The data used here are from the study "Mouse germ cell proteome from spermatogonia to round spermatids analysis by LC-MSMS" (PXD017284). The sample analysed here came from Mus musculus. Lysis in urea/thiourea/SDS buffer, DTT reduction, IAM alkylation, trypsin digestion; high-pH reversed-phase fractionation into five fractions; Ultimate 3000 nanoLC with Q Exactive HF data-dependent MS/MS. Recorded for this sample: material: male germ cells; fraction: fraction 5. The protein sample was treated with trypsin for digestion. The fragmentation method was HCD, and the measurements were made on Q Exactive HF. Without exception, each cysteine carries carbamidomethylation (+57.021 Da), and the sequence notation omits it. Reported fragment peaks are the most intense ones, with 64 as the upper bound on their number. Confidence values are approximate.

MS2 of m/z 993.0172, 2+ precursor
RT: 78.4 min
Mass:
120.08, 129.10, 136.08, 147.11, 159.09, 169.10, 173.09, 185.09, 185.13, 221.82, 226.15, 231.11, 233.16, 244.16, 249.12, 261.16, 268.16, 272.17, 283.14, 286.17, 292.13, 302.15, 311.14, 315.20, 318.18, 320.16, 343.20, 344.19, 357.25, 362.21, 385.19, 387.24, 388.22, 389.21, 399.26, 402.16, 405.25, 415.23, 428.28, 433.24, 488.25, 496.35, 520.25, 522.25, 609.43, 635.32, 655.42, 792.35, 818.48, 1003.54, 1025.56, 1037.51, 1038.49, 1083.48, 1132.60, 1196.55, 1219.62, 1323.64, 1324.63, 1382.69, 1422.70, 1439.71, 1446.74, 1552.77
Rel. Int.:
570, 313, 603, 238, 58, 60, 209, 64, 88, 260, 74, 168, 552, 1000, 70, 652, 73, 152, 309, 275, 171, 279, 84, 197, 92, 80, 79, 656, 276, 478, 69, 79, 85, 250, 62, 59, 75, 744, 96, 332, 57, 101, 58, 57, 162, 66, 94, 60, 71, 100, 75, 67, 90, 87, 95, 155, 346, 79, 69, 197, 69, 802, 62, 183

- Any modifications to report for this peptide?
  No reportable modification.

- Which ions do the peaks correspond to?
  147.11 (y1), 244.16 (y2), 357.25 (y3), 428.28 (y4), 655.42 (y6), 818.48 (y7), 1003.54 (y9), 1132.60 (y10), 1219.62 (y11), 1382.69 (y12), 1439.71 (y13), 261.16 (b2), 362.21 (b3), 433.24 (b4), 129.10 (y1-H2O), 226.15 (y2-H2O), 1422.70 (y13-NH3), 344.19 (b3-H2O), 415.23 (b4-H2O), 233.16 (a2), 405.25 (a4), 173.09 (internal TA), 185.13 (internal AI), 231.11 (internal FT-H2O), 249.12 (internal FT), 268.16 (internal TAI-H2O), 286.17 (internal TAI), 302.15 (internal FTA-H2O), 320.16 (internal FTA), 343.20 (internal TAIG), 402.16 (internal SENA), 120.08 (immonium F), 136.08 (immonium Y)

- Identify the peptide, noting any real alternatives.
  LFTAIGYSENAYNLALPK, near certain, 99%

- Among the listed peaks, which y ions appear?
  y1, y2, y3, y4, y6, y7, y9, y10, y11, y12 and y13.

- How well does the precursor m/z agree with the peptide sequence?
  m/z calculated: 993.0226. Resulting error: -5.4 ppm.